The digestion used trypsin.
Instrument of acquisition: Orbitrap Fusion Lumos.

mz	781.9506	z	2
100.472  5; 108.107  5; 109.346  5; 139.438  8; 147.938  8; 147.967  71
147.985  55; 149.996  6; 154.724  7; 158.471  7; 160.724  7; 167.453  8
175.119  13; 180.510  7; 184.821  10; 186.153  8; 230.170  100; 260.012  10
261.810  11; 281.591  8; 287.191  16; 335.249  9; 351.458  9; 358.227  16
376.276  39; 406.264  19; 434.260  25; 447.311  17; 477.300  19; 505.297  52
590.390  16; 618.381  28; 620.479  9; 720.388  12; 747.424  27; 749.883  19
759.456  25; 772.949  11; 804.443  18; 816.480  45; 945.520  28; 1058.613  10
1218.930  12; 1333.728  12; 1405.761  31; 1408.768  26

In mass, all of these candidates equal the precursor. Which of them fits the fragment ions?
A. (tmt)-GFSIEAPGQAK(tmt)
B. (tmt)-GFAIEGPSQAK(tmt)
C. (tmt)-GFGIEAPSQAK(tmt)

Best fit: B
Ion matches (b and y): 4 for A, 12 for B and 6 for C.

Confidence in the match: 0.99
Annotation: y1+ (376.28) | y2+ (447.31) | y5+ (759.46) | y6+ (816.48) | y7+ (945.52) | y8+ (1058.61) | b1+ (287.19) | b2+ (434.26) | b3+ (505.30) | b4+ (618.38) | b5+ (747.42) | b6+ (804.44) | a2+ (406.26) | a3+ (477.30) | a4+ (590.39) | precursor-H2O++ (772.95) | tag ion (230.17)